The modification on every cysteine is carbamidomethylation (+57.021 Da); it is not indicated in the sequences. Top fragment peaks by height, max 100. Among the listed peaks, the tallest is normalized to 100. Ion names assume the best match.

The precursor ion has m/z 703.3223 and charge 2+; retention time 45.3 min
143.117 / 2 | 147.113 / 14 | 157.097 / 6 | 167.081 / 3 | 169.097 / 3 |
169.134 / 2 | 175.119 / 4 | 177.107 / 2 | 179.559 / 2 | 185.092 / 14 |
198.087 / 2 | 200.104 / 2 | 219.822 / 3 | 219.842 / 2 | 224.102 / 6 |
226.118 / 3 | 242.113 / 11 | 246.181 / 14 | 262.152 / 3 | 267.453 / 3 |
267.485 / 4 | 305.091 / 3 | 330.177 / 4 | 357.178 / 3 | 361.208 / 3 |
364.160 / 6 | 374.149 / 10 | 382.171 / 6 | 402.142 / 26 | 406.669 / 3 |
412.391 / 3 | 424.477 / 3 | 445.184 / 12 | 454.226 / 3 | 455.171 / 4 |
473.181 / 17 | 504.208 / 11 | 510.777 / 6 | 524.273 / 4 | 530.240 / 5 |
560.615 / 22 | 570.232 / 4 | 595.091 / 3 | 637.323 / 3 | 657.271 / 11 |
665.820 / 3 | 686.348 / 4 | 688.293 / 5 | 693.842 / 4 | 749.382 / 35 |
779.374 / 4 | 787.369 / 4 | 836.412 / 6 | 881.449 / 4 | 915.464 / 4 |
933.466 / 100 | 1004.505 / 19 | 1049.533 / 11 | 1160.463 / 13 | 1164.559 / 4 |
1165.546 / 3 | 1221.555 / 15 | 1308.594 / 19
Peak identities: 147.113 -> y1 +K, 246.181 -> y2 +V, 361.208 -> y3 +D, 524.273 -> y4 +Y, 749.382 -> y7 +PGA, 836.412 -> y8 +S, 933.466 -> y9 +P, 1004.505 -> y10 +A, 1221.555 -> y12 +GC, 1308.594 -> y13 +S, 185.092 -> b2 +PS, 242.113 -> b3 +G, 402.142 -> b4 +C, 473.181 -> b5 +A, 570.232 -> b6 +P, 657.271 -> b7 +S, 1160.463 -> b12, 915.464 -> y9-H2O, 167.081 -> b2-H2O, 224.102 -> b3-H2O, 455.171 -> b5-H2O, 157.097 -> a2, 374.149 -> a4, 445.184 -> a5, 169.097 -> int(AP), 226.118 -> int(PGA), 305.091 -> int(SGC), 504.208 -> int(PGAYD)
ID: PSGCAPSPGAYDVK
Reliability: near certain
Runners-up: -
Matched intensity: 73%
Cleavages seen: 11 of 13
Protein: Hyaluronan mediated motility receptor (HMMR, O75330)
Residues: 14-27
Species: Homo sapiens

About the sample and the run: Sample origin: Homo sapiens. Sample details: strain: NB4; material: cells; medium: RPMI-1640; method: label-free nanoLC-MS/MS, Q Exactive, Top10 HCD. Fragmentation was done with HCD.